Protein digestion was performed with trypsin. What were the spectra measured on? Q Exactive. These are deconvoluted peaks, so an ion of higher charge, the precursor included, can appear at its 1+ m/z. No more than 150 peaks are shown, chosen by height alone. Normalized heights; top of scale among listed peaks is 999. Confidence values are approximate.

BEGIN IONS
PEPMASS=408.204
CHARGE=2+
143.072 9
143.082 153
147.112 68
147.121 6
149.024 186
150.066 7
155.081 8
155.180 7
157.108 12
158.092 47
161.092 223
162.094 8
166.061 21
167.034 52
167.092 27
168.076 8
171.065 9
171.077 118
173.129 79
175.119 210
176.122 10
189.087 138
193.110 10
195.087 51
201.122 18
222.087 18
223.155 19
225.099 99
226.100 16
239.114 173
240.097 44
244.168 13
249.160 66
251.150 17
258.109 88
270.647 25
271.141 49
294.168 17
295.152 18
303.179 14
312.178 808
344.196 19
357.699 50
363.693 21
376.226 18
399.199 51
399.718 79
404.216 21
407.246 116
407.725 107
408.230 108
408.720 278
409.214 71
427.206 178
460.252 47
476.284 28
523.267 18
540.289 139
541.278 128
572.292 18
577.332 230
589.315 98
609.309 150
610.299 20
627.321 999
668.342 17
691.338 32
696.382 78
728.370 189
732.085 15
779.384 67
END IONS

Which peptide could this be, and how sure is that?
1. STSLDHR (prob. 99%)

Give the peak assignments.
157.11,y1-H2O
158.09,y1-NH3
161.09,a2
162.09,a2 13C
171.08,b2-H2O
173.13,int SL-CO
175.12,y1
176.12,y1 13C
189.09,b2
201.12,int SL
258.11,b3-H2O
270.65,y4++
294.17,y2-H2O
295.15,y2-NH3
312.18,y2
399.20,parent-H2O++
427.21,y3
523.27,y4-NH3
540.29,y4
609.31,y5-H2O
610.30,y5-NH3
627.32,y5
728.37,y6

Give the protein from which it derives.
Gem-associated protein 5 (GEMIN5, Q8TEQ6), residues 852 to 858.

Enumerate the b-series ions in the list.
b2.